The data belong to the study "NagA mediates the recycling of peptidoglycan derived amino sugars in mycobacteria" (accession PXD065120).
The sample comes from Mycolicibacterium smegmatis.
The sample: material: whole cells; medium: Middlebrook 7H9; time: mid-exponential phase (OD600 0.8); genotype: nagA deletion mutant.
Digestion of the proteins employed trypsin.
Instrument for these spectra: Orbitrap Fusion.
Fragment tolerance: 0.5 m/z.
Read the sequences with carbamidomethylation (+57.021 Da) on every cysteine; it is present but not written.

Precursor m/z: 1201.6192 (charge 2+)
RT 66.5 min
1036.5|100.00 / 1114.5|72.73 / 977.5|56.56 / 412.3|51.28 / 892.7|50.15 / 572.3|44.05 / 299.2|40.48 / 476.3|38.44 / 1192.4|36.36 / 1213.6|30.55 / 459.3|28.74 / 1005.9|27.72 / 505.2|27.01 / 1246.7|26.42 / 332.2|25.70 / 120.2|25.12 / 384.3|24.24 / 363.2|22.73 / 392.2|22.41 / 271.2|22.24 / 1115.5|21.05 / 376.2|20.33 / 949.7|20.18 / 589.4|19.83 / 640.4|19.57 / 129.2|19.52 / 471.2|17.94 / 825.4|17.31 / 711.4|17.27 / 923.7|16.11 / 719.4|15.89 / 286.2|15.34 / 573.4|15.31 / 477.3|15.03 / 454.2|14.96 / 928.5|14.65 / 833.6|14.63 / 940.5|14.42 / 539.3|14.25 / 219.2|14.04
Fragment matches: 376.2 (y4) | 539.3 (y5 +Y) | 640.4 (y6 +T) | 711.4 (y7 +A) | 825.4 (y8 +N) | 1036.5 (y10 +PN) | 1246.7 (y12 +PI) | 299.2 (b4) | 412.3 (b5 +L) | 271.2 (a4) | 384.3 (a5) | 129.2 (b2 or y1-H2O) | 1192.4 (prec-H2O 2+)
Suggested sequence: AGGILISGSAAGNSPIPNNATYAASK (fairly confident)
Chemical formula: C103H168N30O36
Precursor mass error: +0.0 ppm
Share of listed intensity explained: 37%
Bonds covered: 9 of 25
Protein match: NADP-dependent 3-hydroxy acid dehydrogenase YdfG (MSMEI_4605, I7GCS8)
Protein's organism: Mycolicibacterium smegmatis
Precursor neutral mass: 2401.224 Da